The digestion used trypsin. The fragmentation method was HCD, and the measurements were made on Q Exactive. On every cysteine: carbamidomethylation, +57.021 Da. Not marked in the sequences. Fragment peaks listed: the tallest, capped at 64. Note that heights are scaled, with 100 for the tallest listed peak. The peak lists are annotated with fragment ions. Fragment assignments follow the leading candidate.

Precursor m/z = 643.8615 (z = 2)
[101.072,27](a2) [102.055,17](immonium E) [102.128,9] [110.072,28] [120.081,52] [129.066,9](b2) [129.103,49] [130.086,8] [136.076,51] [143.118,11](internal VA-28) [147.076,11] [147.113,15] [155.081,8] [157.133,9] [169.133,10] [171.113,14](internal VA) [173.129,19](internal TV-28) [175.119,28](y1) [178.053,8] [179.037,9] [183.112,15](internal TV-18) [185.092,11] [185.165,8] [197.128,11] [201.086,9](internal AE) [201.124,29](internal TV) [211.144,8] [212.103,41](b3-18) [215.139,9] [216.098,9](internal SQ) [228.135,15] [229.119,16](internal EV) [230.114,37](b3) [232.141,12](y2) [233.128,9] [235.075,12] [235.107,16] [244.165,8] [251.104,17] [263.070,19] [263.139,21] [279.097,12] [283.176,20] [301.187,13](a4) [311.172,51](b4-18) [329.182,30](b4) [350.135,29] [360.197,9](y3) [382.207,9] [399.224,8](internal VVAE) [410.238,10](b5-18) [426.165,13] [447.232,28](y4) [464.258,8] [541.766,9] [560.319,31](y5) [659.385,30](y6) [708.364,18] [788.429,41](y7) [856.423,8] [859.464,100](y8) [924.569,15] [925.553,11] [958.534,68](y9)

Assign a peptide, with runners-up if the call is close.
1. GATVVAEVISQGR - firm, 99%

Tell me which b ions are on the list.
b2, b3 and b4.

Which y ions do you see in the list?
y1, y2, y3, y4, y5, y6, y7, y8 and y9.

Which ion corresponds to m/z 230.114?
The m/z 230.114 peak is b3, meaning the first 3 residues (GAT), charge 1+.